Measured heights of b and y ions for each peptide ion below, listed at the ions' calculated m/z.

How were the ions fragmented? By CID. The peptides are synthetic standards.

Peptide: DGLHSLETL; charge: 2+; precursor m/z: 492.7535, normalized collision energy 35
233.150	44 <y2>;
362.192	20 <y3>;
423.199	4 <b4>;
427.206	80 <b8++>;
435.240	20 <y8++>;
475.276	40 <y4>;
623.315	32 <b6>;
752.357	88 <b7>;
853.405	100 <b8>

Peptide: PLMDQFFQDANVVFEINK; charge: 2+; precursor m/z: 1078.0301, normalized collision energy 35
342.185	4 <b3>;
374.240	17 <y3>;
457.212	40 <b4>;
503.282	35 <y4>;
585.270	18 <b5>;
650.351	98 <y5>;
732.339	32 <b6>;
749.419	94 <y6>;
785.899	6 <y13++>;
848.488	30 <y7>;
849.928	17 <y14++>;
879.407	31 <b7>;
907.441	5 <y15++>;
962.531	42 <y8>;
972.962	16 <y16++>;
1007.466	36 <b8>;
1029.504	11 <y17++>;
1033.568	73 <y9>;
1122.492	66 <b9>;
1148.595	79 <y10>;
1193.530	21 <b10>;
1276.653	53 <y11>;
1307.573	16 <b11>;
1406.641	65 <b12>;
1423.722	100 <y12>;
1505.709	49 <b13>;
1570.790	50 <y13>;
1652.778	23 <b14>;
1698.849	22 <y14>;
1781.820	16 <b15>;
1813.875	15 <y15>;
1894.904	16 <b16>;
1944.916	3 <y16>

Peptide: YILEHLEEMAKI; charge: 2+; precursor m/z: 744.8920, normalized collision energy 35
260.197	16 <y2>;
277.155	18 <b2>;
331.234	8 <y3>;
360.683	3 <y6++>;
385.216	3 <b6++>;
390.239	10 <b3>;
417.225	3 <y7++>;
449.737	3 <b7++>;
462.274	13 <y4>;
485.755	15 <y8++>;
514.258	8 <b8++>;
519.281	13 <b4>;
550.276	16 <y9++>;
579.779	5 <b9++>;
591.317	14 <y5>;
606.818	78 <y10++>;
615.297	5 <b10++>;
656.340	16 <b5>;
663.360	13 <y11++>;
679.345	25 <b11++>;
720.360	23 <y6>;
769.424	18 <b6>;
833.444	20 <y7>;
898.467	24 <b7>;
970.503	59 <y8>;
1027.510	29 <b8>;
1099.545	32 <y9>;
1158.550	30 <b9>;
1212.629	39 <y10>;
1229.587	100 <b10>;
1357.682	3 <b11>

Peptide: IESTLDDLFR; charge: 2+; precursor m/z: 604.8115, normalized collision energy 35
243.134	27 <b2>;
322.187	8 <y2>;
330.166	4 <b3>;
431.214	3 <b4>;
435.271	5 <y3>;
483.748	4 <y8++>;
544.298	9 <b5>;
548.269	3 <y9++>;
550.298	9 <y4>;
659.325	3 <b6>;
665.325	37 <y5>;
774.352	3 <b7>;
778.409	19 <y6>;
879.457	14 <y7>;
887.436	3 <b8>;
966.489	100 <y8>;
1034.504	2 <b9>;
1095.532	5 <y9>

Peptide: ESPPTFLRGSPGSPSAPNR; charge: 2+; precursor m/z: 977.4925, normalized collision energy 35
386.215	2 <y3>;
457.252	1 <y4>;
641.337	5 <y6>;
721.879	2 <y14++>;
785.390	1 <y8>;
869.455	17 <y17++>;
882.443	9 <y9>;
912.971	72 <y18++>;
928.489	3 <b8>;
969.475	100 <y10>;
1026.496	11 <y11>;
1072.542	3 <b10>;
1226.616	1 <b12>;
1295.682	2 <y13>;
1313.648	3 <b13>;
1568.770	4 <b16>;
1779.866	2 <b18>

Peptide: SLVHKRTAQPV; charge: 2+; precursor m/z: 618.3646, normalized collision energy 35
215.139	29 <y2>;
300.192	3 <b3>;
411.751	6 <b7++>;
437.251	18 <b4>;
447.269	3 <b8++>;
468.772	52 <y8++>;
511.299	100 <b9++>;
515.282	4 <y5>;
518.307	37 <y9++>;
559.825	30 <b10++>;
565.346	19 <b5>;
574.849	4 <y10++>;
671.383	22 <y6>;
721.447	3 <b6>;
799.478	36 <y7>;
822.494	3 <b7>;
893.532	14 <b8>;
936.537	12 <y8>;
1021.590	95 <b9>;
1035.606	2 <y9>

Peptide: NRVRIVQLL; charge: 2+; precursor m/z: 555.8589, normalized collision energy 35
245.186	19 <y2>;
263.664	18 <b4++>;
271.151	16 <b2>;
320.206	11 <b5++>;
370.220	35 <b3>;
373.245	5 <y3>;
433.770	100 <b7++>;
490.312	41 <b8++>;
526.321	16 <b4>;
585.397	1 <y5>;
639.405	3 <b5>;
738.473	6 <b6>;
741.498	13 <y6>;
840.567	45 <y7>;
866.532	5 <b7>;
979.616	2 <b8>

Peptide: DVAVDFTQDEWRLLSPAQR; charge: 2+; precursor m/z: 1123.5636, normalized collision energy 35
471.267	5 <y4>;
558.299	8 <y5>;
563.828	9 <y9++>;
628.349	23 <y10++>;
671.383	5 <y6>;
685.862	1 <y11++>;
731.833	1 <b12++>;
748.351	2 <b7>;
749.892	1 <y12++>;
784.468	9 <y7>;
800.416	2 <y13++>;
873.950	100 <y14++>;
876.410	2 <b8>;
931.463	6 <y15++>;
940.569	2 <y8>;
980.997	2 <y16++>;
991.437	3 <b9>;
1016.516	8 <y17++>;
1036.508	2 <b18++>;
1066.050	82 <y18++>;
1255.691	15 <y10>;
1306.559	1 <b11>;
1462.660	6 <b12>;
1575.744	2 <b13>;
1688.828	7 <b14>;
1775.860	7 <b15>

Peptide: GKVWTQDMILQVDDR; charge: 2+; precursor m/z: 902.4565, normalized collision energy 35
285.192	7 <b3>;
290.146	27 <y2>;
405.173	32 <y3>;
408.206	7 <b7++>;
471.271	16 <b4>;
473.726	5 <b8++>;
495.258	5 <y8++>;
504.241	25 <y4>;
530.268	7 <b9++>;
552.771	5 <y9++>;
572.319	16 <b5>;
616.801	5 <y10++>;
632.300	48 <y5>;
650.840	5 <b11++>;
700.378	18 <b6>;
745.384	100 <y6>;
757.887	11 <b13++>;
760.364	14 <y12++>;
809.898	20 <y13++>;
815.405	59 <b7>;
858.468	84 <y7>;
873.946	86 <y14++>;
946.445	16 <b8>;
989.508	73 <y8>;
1059.529	52 <b9>;
1104.535	77 <y9>;
1172.613	41 <b10>;
1232.594	64 <y10>;
1300.672	43 <b11>;
1333.642	95 <y11>;
1399.740	34 <b12>;
1514.767	55 <b13>;
1519.721	73 <y12>;
1618.789	18 <y13>;
1629.794	25 <b14>

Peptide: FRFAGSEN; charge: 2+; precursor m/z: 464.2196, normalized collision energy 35
133.061	8 <y1>;
262.103	5 <y2>;
304.177	15 <b2>;
333.672	1 <b6++>;
349.135	6 <y3>;
398.193	22 <b7++>;
406.157	16 <y4>;
451.245	6 <b3>;
477.194	3 <y5>;
522.282	31 <b4>;
579.304	12 <b5>;
624.262	16 <y6>;
666.336	21 <b6>;
780.363	1 <y7>;
795.378	100 <b7>

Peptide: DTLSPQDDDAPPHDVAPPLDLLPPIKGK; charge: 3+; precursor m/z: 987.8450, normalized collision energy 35
417.198	5 <b4>;
542.366	3 <y5>;
639.419	31 <y6>;
642.309	4 <b6>;
644.405	55 <y12++>;
679.924	8 <y13++>;
729.458	5 <y14++>;
752.503	4 <y7>;
757.336	3 <b7>;
786.972	2 <y15++>;
802.347	2 <b15++>;
837.866	4 <b16++>;
855.501	4 <y16++>;
865.587	7 <y8>;
872.363	5 <b8>;
886.392	2 <b17++>;
904.027	5 <y17++>;
934.919	4 <b18++>;
952.554	53 <y18++>;
980.614	1 <y9>;
1045.586	16 <y20++>;
1048.974	2 <b20++>;
1058.427	7 <b10>;
1093.698	4 <y10>;
1103.099	13 <y21++>;
1105.516	9 <b21++>;
1155.480	2 <b11>;
1160.613	8 <y22++>;
1162.058	22 <b22++>;
1190.751	6 <y11>;
1210.584	1 <b23++>;
1224.642	3 <y23++>;
1252.533	3 <b12>;
1259.111	4 <b24++>;
1273.168	100 <y24++>;
1287.803	15 <y12>;
1316.684	24 <y25++>;
1358.841	5 <y13>;
1373.227	1 <y26++>;
1389.592	1 <b13>;
1408.211	2 <b27++>;
1457.909	1 <y14>;
1504.619	1 <b14>;
1603.687	3 <b15>;
1674.724	14 <b16>

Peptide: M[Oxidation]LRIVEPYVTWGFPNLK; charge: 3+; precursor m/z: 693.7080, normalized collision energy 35
260.197	2 <y2>;
261.127	5 <b2>;
374.240	3 <y3>;
428.241	4 <b7++>;
431.235	7 <y7++>;
471.293	47 <y4>;
481.758	17 <y8++>;
509.773	7 <b8++>;
530.312	5 <b4>;
531.293	8 <y9++>;
559.307	29 <b9++>;
609.831	37 <b10++>;
612.824	3 <y10++>;
618.361	26 <y5>;
629.380	12 <b5>;
661.351	16 <y11++>;
675.382	100 <y6>;
702.871	4 <b11++>;
725.872	2 <y12++>;
731.382	40 <b12++>;
758.423	13 <b6>;
775.406	2 <y13++>;
804.916	59 <b13++>;
831.948	2 <y14++>;
853.442	4 <b14++>;
855.476	1 <b7>;
861.462	21 <y7>;
910.464	2 <b15++>;
962.509	21 <y8>;
967.006	25 <b16++>;
1018.539	9 <b8>;
1061.578	2 <y9>;
1117.607	10 <b9>;
1218.655	6 <b10>